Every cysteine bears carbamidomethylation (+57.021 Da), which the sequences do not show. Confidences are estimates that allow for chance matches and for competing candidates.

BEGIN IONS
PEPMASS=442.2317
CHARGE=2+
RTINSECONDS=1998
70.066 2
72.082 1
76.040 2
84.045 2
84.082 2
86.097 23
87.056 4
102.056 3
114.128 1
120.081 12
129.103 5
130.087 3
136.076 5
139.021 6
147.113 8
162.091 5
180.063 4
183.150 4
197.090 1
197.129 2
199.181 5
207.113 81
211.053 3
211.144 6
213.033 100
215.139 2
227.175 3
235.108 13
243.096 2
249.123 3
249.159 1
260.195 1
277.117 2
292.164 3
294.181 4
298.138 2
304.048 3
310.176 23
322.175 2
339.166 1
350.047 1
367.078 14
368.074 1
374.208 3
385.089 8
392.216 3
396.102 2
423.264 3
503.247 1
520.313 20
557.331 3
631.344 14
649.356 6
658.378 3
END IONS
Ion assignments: a(2) at 207.113, y(2) at 310.176, L/I immonium at 86.097, y(4) at 520.313, y(5)-H2O at 631.344, b(2) at 235.108, F immonium at 120.081, y(1) at 147.113, y(5) at 649.356, internal PI at 211.144, Y immonium at 136.076, y(1)-H2O at 129.103, internal PI-CO at 183.150, y(2)-H2O at 292.164, y(3) at 423.264, internal FE-CO at 249.123, internal PIY at 374.208, E immonium at 102.056, y(1)-NH3 at 130.087, P immonium at 70.066, internal FE at 277.117, K-NH3 immonium at 84.082, E-H2O immonium at 84.045, internal EPIY at 503.247
Peptide call: SFEPIYK
Confidence in the match: firm, 99%
Modified residues: none
Elemental formula: C43H62N8O12
Mass error: +0.1 ppm
Explained intensity: 57%
Protein: Protein disulfide-isomerase (pdi, Q9BLM8)
Residues: 385-391
Protein's organism: Toxoplasma gondii
Stretches of unproven order: S1-F2

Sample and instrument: Sample from Toxoplasma gondii. Peptides were generated by digestion with trypsin. Spectra from Q Exactive HF.